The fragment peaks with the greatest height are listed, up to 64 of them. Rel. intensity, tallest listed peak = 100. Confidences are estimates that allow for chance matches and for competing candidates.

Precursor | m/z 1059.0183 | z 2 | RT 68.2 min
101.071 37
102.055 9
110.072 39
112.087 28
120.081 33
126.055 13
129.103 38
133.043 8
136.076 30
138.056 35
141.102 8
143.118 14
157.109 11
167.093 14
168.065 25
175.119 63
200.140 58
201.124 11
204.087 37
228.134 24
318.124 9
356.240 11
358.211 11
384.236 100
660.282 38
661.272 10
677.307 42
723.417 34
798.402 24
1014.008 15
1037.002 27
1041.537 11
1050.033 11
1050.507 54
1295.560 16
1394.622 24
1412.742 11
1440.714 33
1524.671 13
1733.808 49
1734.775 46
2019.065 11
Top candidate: (cam)-AVRPIEVTQAC(cam)ASPGTSC(cam)R
Certainty: 40%
Assignments: 101.071 (a1), 102.055 (imm. E), 112.087 (imm. R-17), 133.043 (imm. C(cam)), 157.109 (y1-18), 175.119 (y1), 200.140 (a2), 201.124 (VT internal), 228.134 (b2), 318.124 (y2-17), 356.240 (a3), 384.236 (b3), 660.282 (y6-17), 677.307 (y6), 723.417 (b6), 1050.507 (precursor-17(2+)), 1295.560 (y12), 1394.622 (y13), 1412.742 (a13), 1440.714 (b13), 1733.808 (y16)

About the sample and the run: The sample under study is from Homo sapiens. Tape-stripped stratum corneum; RapiGest extraction with sonication and heating, TCEP reduction, iodoacetamide alkylation, trypsin digestion, Oasis HLB desalting; label-free LC-MS/MS on Q Exactive. Experimental condition: material: skin stratum corneum (tape strip); clinical group: actinic keratosis lesion. Peptides were produced with trypsin as the protease. MS2 spectra: HCD, acquired on Q Exactive.